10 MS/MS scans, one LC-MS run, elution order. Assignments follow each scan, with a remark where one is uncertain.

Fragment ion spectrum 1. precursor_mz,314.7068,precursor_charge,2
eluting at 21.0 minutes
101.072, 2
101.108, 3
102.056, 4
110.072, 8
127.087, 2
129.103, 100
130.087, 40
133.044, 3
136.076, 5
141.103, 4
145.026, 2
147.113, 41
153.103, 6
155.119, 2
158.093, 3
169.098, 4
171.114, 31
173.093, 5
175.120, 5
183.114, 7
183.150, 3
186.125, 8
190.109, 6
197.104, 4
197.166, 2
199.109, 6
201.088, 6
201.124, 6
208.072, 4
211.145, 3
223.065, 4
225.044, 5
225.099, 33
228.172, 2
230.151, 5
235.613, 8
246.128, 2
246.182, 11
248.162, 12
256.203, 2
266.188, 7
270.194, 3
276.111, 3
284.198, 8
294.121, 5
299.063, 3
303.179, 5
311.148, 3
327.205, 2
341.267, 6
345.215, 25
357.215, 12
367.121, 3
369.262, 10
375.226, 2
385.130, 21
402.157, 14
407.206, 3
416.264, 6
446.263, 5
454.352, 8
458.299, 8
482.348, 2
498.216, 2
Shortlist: no confident match

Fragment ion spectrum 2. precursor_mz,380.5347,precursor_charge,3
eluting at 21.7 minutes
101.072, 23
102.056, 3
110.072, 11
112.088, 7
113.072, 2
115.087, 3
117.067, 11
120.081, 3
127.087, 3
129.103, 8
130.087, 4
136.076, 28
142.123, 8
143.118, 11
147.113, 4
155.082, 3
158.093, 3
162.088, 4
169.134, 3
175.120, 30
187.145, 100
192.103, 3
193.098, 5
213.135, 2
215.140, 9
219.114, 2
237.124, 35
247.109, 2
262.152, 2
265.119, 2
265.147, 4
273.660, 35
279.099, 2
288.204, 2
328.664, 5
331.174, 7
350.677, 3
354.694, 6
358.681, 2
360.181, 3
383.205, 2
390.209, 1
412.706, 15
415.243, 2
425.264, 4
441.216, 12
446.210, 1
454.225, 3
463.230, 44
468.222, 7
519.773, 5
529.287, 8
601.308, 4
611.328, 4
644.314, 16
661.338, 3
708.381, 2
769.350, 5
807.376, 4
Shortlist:
#1 TSVSGPGEHLR, 0.90
PTMs: none
Theoretical neutral mass: 1138.5731 Da
Cleavage: one end was not made by the enzyme
Peak assignments:
101.072, 23 "?"
102.056, 3 "immonium E"
110.072, 11 "immonium H"
112.088, 7 "immonium R-NH3"
113.072, 2 "?"
115.087, 3 "?"
117.067, 11 "?"
120.081, 3 "?"
127.087, 3 "?"
129.103, 8 "?"
130.087, 4 "?"
136.076, 28 "?"
142.123, 8 "?"
143.118, 11 "?"
147.113, 4 "?"
155.082, 3 "?"
158.093, 3 "y(1)-NH3"
162.088, 4 "?"
169.134, 3 "?"
175.120, 30 "y(1)"
187.145, 100 "?"
192.103, 3 "?"
193.098, 5 "?"
213.135, 2 "y(3)²⁺"
215.140, 9 "?"
219.114, 2 "?"
237.124, 35 "?"
247.109, 2 "?"
262.152, 2 "?"
265.119, 2 "?"
265.147, 4 "?"
273.660, 35 "?"
279.099, 2 "?"
288.204, 2 "y(2)"
328.664, 5 "?"
331.174, 7 "?"
350.677, 3 "?"
354.694, 6 "y(6)²⁺"
358.681, 2 "?"
360.181, 3 "?"
383.205, 2 "y(7)²⁺"
390.209, 1 "?"
412.706, 15 "?"
415.243, 2 "?"
425.264, 4 "y(3)"
441.216, 12 "?"
446.210, 1 "?"
454.225, 3 "?"
463.230, 44 "?"
468.222, 7 "?"
519.773, 5 "y(10)²⁺"
529.287, 8 "?"
601.308, 4 "?"
611.328, 4 "y(5)"
644.314, 16 "?"
661.338, 3 "?"
708.381, 2 "y(6)"
769.350, 5 "?"
807.376, 4 "?"

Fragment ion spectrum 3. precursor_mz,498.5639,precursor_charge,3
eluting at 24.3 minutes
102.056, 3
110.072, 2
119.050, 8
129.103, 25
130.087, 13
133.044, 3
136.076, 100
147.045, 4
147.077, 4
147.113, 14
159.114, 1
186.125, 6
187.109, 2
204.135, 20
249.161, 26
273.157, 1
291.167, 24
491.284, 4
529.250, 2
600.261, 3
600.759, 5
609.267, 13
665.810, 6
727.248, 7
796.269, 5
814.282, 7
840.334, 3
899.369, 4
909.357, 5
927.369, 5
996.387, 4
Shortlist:
#1 YIC(+57.02)EH(+57.02)QDSISGK, 0.55
#2 YIC(+57.02)E(+57.02)HQDSISGK, 0.10
#3 YIC(+57.02)EHQD(+57.02)SISGK, 0.05
Positional isomers that this scan does not fully resolve.
Peak assignments under the best match:
102.056, 3 "immonium E"
110.072, 2 "immonium H"
119.050, 8 "?"
129.103, 25 "y(1)-H2O"
130.087, 13 "y(1)-NH3"
133.044, 3 "immonium C(cam)"
136.076, 100 "immonium Y"
147.045, 4 "?"
147.077, 4 "?"
147.113, 14 "y(1)"
159.114, 1 "?"
186.125, 6 "y(2)-H2O"
187.109, 2 "y(2)-NH3"
204.135, 20 "y(2)"
249.161, 26 "a(2)"
273.157, 1 "y(3)-H2O"
291.167, 24 "y(3)"
491.284, 4 "y(5)"
529.250, 2 "y(9)²⁺"
600.261, 3 "y(10)-H2O²⁺"
600.759, 5 "y(10)-NH3²⁺"
609.267, 13 "y(10)²⁺"
665.810, 6 "y(11)²⁺"
727.248, 7 "?"
796.269, 5 "?"
814.282, 7 "?"
840.334, 3 "?"
899.369, 4 "?"
909.357, 5 "?"
927.369, 5 "?"
996.387, 4 "?"

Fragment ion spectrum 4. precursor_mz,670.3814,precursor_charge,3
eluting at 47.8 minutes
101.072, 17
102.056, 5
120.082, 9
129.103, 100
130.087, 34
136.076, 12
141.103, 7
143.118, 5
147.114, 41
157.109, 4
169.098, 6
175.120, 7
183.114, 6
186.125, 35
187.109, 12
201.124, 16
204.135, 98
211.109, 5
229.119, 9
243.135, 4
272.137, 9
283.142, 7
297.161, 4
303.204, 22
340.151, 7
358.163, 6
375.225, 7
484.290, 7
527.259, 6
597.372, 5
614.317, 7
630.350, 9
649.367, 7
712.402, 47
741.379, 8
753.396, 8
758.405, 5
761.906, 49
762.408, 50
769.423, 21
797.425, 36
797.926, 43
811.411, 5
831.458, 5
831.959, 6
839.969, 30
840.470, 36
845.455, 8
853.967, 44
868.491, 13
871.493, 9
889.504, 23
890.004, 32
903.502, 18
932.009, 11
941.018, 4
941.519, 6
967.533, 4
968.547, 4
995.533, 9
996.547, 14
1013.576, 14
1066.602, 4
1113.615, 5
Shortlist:
#1 RDVLLN(+0.98)GVQPSRADALVGK, 0.99
PTMs: deamidation on N6
Theoretical neutral mass: 2008.1065 Da
Peak assignments:
101.072, 17 "immonium Q"
102.056, 5 "?"
120.082, 9 "?"
129.103, 100 "y(1)-H2O"
130.087, 34 "y(1)-NH3"
136.076, 12 "?"
141.103, 7 "?"
143.118, 5 "?"
147.114, 41 "y(1)"
157.109, 4 "?"
169.098, 6 "?"
175.120, 7 "?"
183.114, 6 "?"
186.125, 35 "y(2)-H2O"
187.109, 12 "y(2)-NH3"
201.124, 16 "internal LN(+0.98)-CO"
204.135, 98 "y(2)"
211.109, 5 "?"
229.119, 9 "internal LN(+0.98)"
243.135, 4 "?"
272.137, 9 "b(2)"
283.142, 7 "?"
297.161, 4 "?"
303.204, 22 "y(3)"
340.151, 7 "?"
358.163, 6 "?"
375.225, 7 "?"
484.290, 7 "b(4)"
527.259, 6 "internal PSRAD"
597.372, 5 "b(5)"
614.317, 7 "?"
630.350, 9 "?"
649.367, 7 "y(13)²⁺"
712.402, 47 "b(6)"
741.379, 8 "?"
753.396, 8 "b(14)-NH3²⁺"
758.405, 5 "?"
761.906, 49 "b(14)²⁺"
762.408, 50 "b(14)²⁺ M+1"
769.423, 21 "b(7)"
797.425, 36 "b(15)²⁺"
797.926, 43 "b(15)²⁺ M+1"
811.411, 5 "?"
831.458, 5 "?"
831.959, 6 "?"
839.969, 30 "?"
840.470, 36 "?"
845.455, 8 "b(16)-NH3²⁺"
853.967, 44 "b(16)²⁺"
868.491, 13 "b(8)"
871.493, 9 "?"
889.504, 23 "?"
890.004, 32 "?"
903.502, 18 "b(17)²⁺"
932.009, 11 "b(18)²⁺"
941.018, 4 "?"
941.519, 6 "?"
967.533, 4 "?"
968.547, 4 "?"
995.533, 9 "?"
996.547, 14 "b(9)"
1013.576, 14 "y(10)"
1066.602, 4 "?"
1113.615, 5 "?"

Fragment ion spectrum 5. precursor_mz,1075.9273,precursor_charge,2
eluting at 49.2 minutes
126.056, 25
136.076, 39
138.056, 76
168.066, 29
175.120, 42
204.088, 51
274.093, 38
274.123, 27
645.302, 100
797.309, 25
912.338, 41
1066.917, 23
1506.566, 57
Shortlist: unassigned

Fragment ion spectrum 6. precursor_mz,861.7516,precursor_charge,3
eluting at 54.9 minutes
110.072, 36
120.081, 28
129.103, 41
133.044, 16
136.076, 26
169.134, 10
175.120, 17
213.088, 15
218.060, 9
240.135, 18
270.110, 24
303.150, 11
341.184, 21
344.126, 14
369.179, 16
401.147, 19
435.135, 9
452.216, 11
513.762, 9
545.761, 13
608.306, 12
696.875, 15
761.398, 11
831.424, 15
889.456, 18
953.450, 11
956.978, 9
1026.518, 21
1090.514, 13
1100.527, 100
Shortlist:
#1 Q(-17.03)KPDGVFQEDGPVIHQEM(+15.99)IGGFR, 0.25
#2 QKPDGVFQ(-17.03)EDGPVIHQEM(+15.99)IGGFR, 0.10
Positional isomers that this scan does not fully resolve.
Peak assignments under the best match:
110.072, 36 "immonium H"
120.081, 28 "immonium F"
129.103, 41 "?"
133.044, 16 "?"
136.076, 26 "?"
169.134, 10 "?"
175.120, 17 "y(1)"
213.088, 15 "?"
218.060, 9 "?"
240.135, 18 "b(2)"
270.110, 24 "internal PDG"
303.150, 11 "?"
341.184, 21 "internal KPD"
344.126, 14 "?"
369.179, 16 "internal PDGV"
401.147, 19 "?"
435.135, 9 "?"
452.216, 11 "b(4)"
513.762, 9 "y(9)-CH4SO²⁺"
545.761, 13 "y(9)²⁺"
608.306, 12 "b(6)"
696.875, 15 "?"
761.398, 11 "y(7)-CH4SO"
831.424, 15 "?"
889.456, 18 "y(8)-CH4SO"
953.450, 11 "y(8)"
956.978, 9 "?"
1026.518, 21 "y(9)-CH4SO"
1090.514, 13 "y(9)"
1100.527, 100 "?"

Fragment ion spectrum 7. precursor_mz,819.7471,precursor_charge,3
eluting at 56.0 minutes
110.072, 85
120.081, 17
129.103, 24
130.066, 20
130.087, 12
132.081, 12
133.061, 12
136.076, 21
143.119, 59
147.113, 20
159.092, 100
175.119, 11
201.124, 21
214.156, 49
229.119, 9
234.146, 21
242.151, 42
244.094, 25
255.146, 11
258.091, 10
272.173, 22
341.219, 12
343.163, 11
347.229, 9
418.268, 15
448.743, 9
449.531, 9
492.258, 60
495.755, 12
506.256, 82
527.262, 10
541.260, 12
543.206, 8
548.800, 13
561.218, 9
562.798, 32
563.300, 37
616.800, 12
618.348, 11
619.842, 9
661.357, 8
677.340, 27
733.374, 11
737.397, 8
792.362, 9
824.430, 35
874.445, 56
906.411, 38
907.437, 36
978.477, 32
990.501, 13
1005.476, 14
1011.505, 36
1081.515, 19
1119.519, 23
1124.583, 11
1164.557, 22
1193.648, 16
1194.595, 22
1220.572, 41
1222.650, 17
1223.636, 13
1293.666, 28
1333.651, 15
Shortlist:
#1 (+57.02)-LAVTTHGSPC(+57.02)LVWASSDAEALSK, 0.70
Peak assignments:
110.072, 85 "immonium H"
120.081, 17 "?"
129.103, 24 "y(1)-H2O"
130.066, 20 "?"
130.087, 12 "y(1)-NH3"
132.081, 12 "?"
133.061, 12 "?"
136.076, 21 "?"
143.119, 59 "a(1)"
147.113, 20 "y(1)"
159.092, 100 "immonium W"
175.119, 11 "?"
201.124, 21 "y(4)-NH3²⁺"
214.156, 49 "a(2)"
229.119, 9 "?"
234.146, 21 "y(2)"
242.151, 42 "b(2)"
244.094, 25 "?"
255.146, 11 "?"
258.091, 10 "internal PC(+57.02)"
272.173, 22 "?"
341.219, 12 "b(3)"
343.163, 11 "?"
347.229, 9 "y(3)"
418.268, 15 "y(4)"
448.743, 9 "?"
449.531, 9 "?"
492.258, 60 "?"
495.755, 12 "?"
506.256, 82 "?"
527.262, 10 "?"
541.260, 12 "b(10)²⁺"
543.206, 8 "?"
548.800, 13 "?"
561.218, 9 "?"
562.798, 32 "?"
563.300, 37 "?"
616.800, 12 "?"
618.348, 11 "y(6)"
619.842, 9 "?"
661.357, 8 "?"
677.340, 27 "?"
733.374, 11 "y(7)"
737.397, 8 "b(7)"
792.362, 9 "?"
824.430, 35 "b(8)"
874.445, 56 "?"
906.411, 38 "?"
907.437, 36 "y(9)"
978.477, 32 "y(10)"
990.501, 13 "?"
1005.476, 14 "?"
1011.505, 36 "?"
1081.515, 19 "b(10)"
1119.519, 23 "?"
1124.583, 11 "?"
1164.557, 22 "y(11)"
1193.648, 16 "?"
1194.595, 22 "b(11)"
1220.572, 41 "?"
1222.650, 17 "?"
1223.636, 13 "?"
1293.666, 28 "b(12)"
1333.651, 15 "?"

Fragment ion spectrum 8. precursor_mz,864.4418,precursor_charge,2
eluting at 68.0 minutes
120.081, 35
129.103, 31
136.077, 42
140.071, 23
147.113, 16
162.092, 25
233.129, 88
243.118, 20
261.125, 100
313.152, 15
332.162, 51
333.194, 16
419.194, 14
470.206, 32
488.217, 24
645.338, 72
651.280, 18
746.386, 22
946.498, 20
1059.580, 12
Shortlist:
#1 (+26.02)-YAASSYLSLTPSQWK, 0.90
PTMs: an acetaldehyde adduct on the N-terminus
Theoretical neutral mass: 1726.8566 Da
Peak assignments:
120.081, 35 "?"
129.103, 31 "y(1)-H2O"
136.077, 42 "immonium Y"
140.071, 23 "?"
147.113, 16 "y(1)"
162.092, 25 "a(1)"
233.129, 88 "a(2)"
243.118, 20 "?"
261.125, 100 "b(2)"
313.152, 15 "internal PSQ"
332.162, 51 "b(3)"
333.194, 16 "y(2)"
419.194, 14 "b(4)"
470.206, 32 "?"
488.217, 24 "b(5)-H2O"
645.338, 72 "y(5)"
651.280, 18 "b(6)-H2O"
746.386, 22 "y(6)"
946.498, 20 "y(8)"
1059.580, 12 "y(9)"

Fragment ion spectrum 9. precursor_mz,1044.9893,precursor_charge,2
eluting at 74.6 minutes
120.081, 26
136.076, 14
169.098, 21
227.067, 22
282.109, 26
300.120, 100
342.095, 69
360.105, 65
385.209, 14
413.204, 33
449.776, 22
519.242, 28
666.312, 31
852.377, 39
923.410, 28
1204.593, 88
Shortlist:
#1 EDDLPSDLPALAADFAE(+57.02)DK, 0.25
#2 EDDLPSDLPALAADFAED(+57.02)K, 0.15
Positional isomers that this scan does not fully resolve.
Peak assignments under the best match:
120.081, 26 "immonium F"
136.076, 14 "?"
169.098, 21 "internal PA"
227.067, 22 "b(2)-H2O"
282.109, 26 "internal PSD-H2O"
300.120, 100 "internal PSD"
342.095, 69 "b(3)-H2O"
360.105, 65 "b(3)"
385.209, 14 "?"
413.204, 33 "internal DLPS"
449.776, 22 "?"
519.242, 28 "y(4)"
666.312, 31 "y(5)"
852.377, 39 "y(7)"
923.410, 28 "y(8)"
1204.593, 88 "y(11)"

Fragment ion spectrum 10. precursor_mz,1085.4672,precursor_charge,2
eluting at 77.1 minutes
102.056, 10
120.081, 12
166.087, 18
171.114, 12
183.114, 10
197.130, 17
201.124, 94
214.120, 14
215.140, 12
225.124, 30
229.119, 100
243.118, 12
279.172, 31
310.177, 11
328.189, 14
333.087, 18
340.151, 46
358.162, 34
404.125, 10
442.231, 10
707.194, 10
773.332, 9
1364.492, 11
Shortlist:
#1 EVVNSEDGSDC(+57.02)GDAVELDLF, 0.90
PTMs: carbamidomethylation on C11
Theoretical neutral mass: 2168.9056 Da
Cleavage: one end was not made by the enzyme
Peak assignments:
102.056, 10 "a(1)"
120.081, 12 "immonium F"
166.087, 18 "y(1)"
171.114, 12 "internal AV"
183.114, 10 "?"
197.130, 17 "?"
201.124, 94 "a(2)"
214.120, 14 "internal VN"
215.140, 12 "?"
225.124, 30 "?"
229.119, 100 "b(2)"
243.118, 12 "?"
279.172, 31 "y(2)"
310.177, 11 "b(3)-H2O"
328.189, 14 "b(3)"
333.087, 18 "internal DC(+57.02)G"
340.151, 46 "internal ELD-H2O"
358.162, 34 "internal ELD"
404.125, 10 "internal C(+57.02)GDA"
442.231, 10 "b(4)"
707.194, 10 "?"
773.332, 9 "b(7)"
1364.492, 11 "b(13)"

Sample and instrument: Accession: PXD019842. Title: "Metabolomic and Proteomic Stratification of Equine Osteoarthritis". Sampled organism(s): Equus caballus. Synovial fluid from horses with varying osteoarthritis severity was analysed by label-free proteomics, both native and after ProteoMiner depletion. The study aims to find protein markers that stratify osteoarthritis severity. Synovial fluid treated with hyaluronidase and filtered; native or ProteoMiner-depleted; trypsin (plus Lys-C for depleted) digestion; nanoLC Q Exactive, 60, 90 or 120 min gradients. Conditions of this sample: material: synovial fluid; extract: ProteoMiner depleted. Protease for the digest: trypsin. Spectrometer: Q Exactive.